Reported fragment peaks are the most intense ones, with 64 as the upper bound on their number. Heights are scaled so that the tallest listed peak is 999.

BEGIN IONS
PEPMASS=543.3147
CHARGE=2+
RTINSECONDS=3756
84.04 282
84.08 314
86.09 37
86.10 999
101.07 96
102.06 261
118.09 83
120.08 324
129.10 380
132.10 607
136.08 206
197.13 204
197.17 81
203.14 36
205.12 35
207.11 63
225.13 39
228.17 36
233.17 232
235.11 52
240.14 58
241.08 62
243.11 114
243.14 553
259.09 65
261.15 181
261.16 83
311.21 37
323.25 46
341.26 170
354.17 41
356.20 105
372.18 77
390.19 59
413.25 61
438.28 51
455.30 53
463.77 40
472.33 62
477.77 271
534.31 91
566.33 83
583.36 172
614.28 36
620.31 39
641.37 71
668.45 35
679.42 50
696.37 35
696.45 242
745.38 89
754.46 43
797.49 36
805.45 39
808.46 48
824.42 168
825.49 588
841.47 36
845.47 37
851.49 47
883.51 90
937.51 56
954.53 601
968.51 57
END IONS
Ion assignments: 84.04 -> Imm-E-H2O | 84.08 -> Imm-K-NH3 | 86.10 -> Imm-L/I | 101.07 -> Imm-Q | 102.06 -> Imm-E | 132.10 -> y1+ | 228.17 -> b2+ | 241.08 -> internal EE-H2O | 243.11 -> internal NQ | 243.14 -> y2-H2O+ | 259.09 -> internal EE | 261.15 -> y2+ | 323.25 -> b3-H2O+ | 341.26 -> b3+ | 356.20 -> internal LNQ | 372.18 -> y3-H2O+ | 390.19 -> y3+ | 413.25 -> b7++ | 438.28 -> b4-NH3+ | 455.30 -> b4+ | 477.77 -> b8++ | 534.31 -> parent-H2O++ | 566.33 -> b5-NH3+ | 583.36 -> b5+ | 668.45 -> a6+ | 679.42 -> b6-NH3+ | 696.45 -> b6+ | 745.38 -> y6+ | 797.49 -> a7+ | 808.46 -> b7-NH3+ | 825.49 -> b7+ | 937.51 -> b8-NH3+ | 954.53 -> b8+
Ranking:
1) KVLNQLEEL, probability 0.99
Mods: none; Formula: C48H84N12O16; Calculated monoisotopic mass: 1084.6128 Da; Intensity explained: 70%; Neutral mass: 1084.615 Da; Stretches of unproven order: K1-V2

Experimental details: The sample under study is from Homo sapiens. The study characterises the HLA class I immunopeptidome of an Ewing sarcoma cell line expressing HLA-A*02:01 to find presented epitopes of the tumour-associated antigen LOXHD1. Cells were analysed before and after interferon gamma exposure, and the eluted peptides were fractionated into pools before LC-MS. Conditions of this sample: run type: fraction series; strain: SK-N-MC expressing HLA-A*02:01; material: cells; health: Ewing sarcoma; treatment: interferon gamma; dose: 100 IU/mL; time: 24 h; extract: HLA class I peptides (bb7.2 immunoprecipitation); fraction: 1. Protease: none. Fragmentation by HCD; spectra measured on Orbitrap Fusion.